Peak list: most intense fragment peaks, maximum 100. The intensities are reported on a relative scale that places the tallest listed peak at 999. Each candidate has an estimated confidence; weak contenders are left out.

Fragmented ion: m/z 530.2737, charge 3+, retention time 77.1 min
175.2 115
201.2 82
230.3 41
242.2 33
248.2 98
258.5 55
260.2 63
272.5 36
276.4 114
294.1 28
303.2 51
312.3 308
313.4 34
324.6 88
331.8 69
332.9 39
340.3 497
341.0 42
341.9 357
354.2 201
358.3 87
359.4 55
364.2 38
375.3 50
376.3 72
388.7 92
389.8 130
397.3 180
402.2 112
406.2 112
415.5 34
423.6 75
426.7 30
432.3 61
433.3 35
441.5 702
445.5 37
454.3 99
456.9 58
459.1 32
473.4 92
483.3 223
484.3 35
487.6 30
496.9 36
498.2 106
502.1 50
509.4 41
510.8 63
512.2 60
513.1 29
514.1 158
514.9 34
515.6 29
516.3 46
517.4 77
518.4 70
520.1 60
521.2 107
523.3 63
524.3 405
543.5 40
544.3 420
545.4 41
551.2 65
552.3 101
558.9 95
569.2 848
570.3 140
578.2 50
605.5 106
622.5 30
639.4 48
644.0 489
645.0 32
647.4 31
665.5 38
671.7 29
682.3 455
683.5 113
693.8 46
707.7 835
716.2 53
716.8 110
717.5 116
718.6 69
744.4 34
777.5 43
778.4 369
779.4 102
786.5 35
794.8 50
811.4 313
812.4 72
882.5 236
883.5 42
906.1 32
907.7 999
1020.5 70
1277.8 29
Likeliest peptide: [TMT6plex]-QWYAELQEHR
Estimated confidence: 0.99
Close rivals: -
Modified residues: a TMT 6/10/11-plex tag on the N-terminus | Chemical formula: C69[13C]4H106N19[15N]O20 | Monoisotopic mass: 1587.7997 Da | Cleavages seen: 8 of 9 | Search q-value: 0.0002 | Protein: Rabl2a protein (PAPYR_4185, A0ABQ8ULU1) | Position in protein: 102-111 | Species: Paratrimastix pyriformis | Stretches of unproven order: Q7-E8
Labelled peaks: y1 = 175.2; y2 = 312.3; y5²⁺ = 341.9; b3²⁺ = 354.2; b1 = 358.3; b4²⁺ = 389.8; y6-H2O²⁺ = 397.3; y6²⁺ = 406.2; y3 or y7²⁺ = 441.5; b5²⁺ = 454.3; a2 = 516.3; y8²⁺ = 523.3; p-H2O³⁺ = 524.3; b2 = 544.3; b2 13C = 545.4; y4-NH3 = 552.3; y4 = 569.2; y4 13C = 570.3; b8²⁺ = 639.4; y5 = 682.3; y5 13C = 683.5; b9²⁺ or b3 = 707.7; b4 = 778.4; b4 13C = 779.4; y6 = 811.4; y6 13C = 812.4; y7 = 882.5; y7 13C = 883.5; b5 = 907.7; b6 = 1020.5; b8 = 1277.8

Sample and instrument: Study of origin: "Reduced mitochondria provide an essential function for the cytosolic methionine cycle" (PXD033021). The specimen is from Paratrimastix pyriformis. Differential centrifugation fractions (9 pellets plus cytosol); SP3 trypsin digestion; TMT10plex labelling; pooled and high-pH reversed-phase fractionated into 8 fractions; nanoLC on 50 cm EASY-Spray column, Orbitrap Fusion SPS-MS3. Experimental condition: material: cells; tmt channels: differential centrifugation subcellular fractions (LOPIT). Proteins were cut into peptides with trypsin. Measured on Orbitrap Fusion (CID). Fragments were measured at unit resolution, so match them within 0.5 m/z.